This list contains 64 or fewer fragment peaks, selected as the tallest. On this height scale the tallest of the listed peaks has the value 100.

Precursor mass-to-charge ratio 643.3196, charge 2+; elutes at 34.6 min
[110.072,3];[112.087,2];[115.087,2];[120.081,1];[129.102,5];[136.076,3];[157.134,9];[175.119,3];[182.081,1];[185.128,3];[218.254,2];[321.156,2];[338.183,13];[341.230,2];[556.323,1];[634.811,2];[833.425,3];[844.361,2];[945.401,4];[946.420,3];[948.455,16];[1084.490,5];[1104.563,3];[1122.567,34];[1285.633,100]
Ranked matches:
  AIRTNYNDRY, probability 99%
Mods: none
Molecular formula: C55H84N18O18
Precursor mass error: +2.8 ppm
Explained intensity: 77%
Bond coverage: 7 of 9
From protein: Large ribosomal subunit protein eL8 (RPL7A, P62424)
Position in protein: 221-230
Organism: Homo sapiens
Precursor neutral mass: 1284.625 Da
Residues the ladder does not order: A1-I2, Y6-N7
Explained peaks:
[110.072,3] (unknown);[112.087,2] (imm(R-NH3));[115.087,2] (unknown);[120.081,1] (unknown);[129.102,5] (unknown);[136.076,3] (imm(Y));[157.134,9] (a2);[175.119,3] (unknown);[182.081,1] (y1);[185.128,3] (b2);[218.254,2] (unknown);[321.156,2] (y2-NH3);[338.183,13] (y2);[341.230,2] (b3);[556.323,1] (b5);[634.811,2] (prec-NH3²⁺);[833.425,3] (b7);[844.361,2] (y6);[945.401,4] (y7);[946.420,3] (unknown);[948.455,16] (b8);[1084.490,5] (y8-NH3);[1104.563,3] (b9);[1122.567,34] (unknown);[1285.633,100] (prec)

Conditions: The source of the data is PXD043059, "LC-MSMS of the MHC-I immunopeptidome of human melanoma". Biological source: Homo sapiens. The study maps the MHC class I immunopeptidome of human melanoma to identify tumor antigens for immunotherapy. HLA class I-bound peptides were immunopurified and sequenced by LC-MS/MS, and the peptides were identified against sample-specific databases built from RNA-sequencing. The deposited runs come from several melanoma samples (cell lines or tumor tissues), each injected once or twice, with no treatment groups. Sample details: extract: MHC class I immunoprecipitated peptides. The spectra come from peptides that were not subjected to protease digestion. Spectra were acquired on orbitrap.